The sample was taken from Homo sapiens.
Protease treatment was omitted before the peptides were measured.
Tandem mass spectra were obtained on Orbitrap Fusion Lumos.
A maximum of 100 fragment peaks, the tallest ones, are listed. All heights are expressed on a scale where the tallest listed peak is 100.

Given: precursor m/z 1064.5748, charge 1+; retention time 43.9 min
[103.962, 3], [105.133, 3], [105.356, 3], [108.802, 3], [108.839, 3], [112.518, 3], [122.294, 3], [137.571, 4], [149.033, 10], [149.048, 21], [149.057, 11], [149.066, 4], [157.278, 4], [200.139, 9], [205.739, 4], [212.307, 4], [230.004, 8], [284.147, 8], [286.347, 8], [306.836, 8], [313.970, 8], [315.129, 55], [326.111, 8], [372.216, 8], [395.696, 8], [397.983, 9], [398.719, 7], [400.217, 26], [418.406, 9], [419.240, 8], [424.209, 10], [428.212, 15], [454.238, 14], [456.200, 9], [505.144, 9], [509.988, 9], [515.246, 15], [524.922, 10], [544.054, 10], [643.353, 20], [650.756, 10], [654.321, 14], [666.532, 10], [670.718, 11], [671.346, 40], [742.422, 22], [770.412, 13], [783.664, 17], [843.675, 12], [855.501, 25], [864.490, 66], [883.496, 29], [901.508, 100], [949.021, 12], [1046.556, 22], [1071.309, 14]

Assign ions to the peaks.
864.490,y7
315.129,b3
428.212,b4
515.246,b5
671.346,b6
770.412,b7
883.496,b8
654.321,b6-NH3
400.217,a4
643.353,a6
742.422,a7
855.501,a8
1046.556,precursor-H2O

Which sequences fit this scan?
AENISRVLY
ID confidence: near certain, 99%

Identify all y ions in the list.
y7.

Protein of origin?
Glycogen phosphorylase, brain form (PYGB, P11216), residues 273 to 281; it is shared, with other genes numbering 3.

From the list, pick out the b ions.
b3, b4, b5, b6, b7 and b8.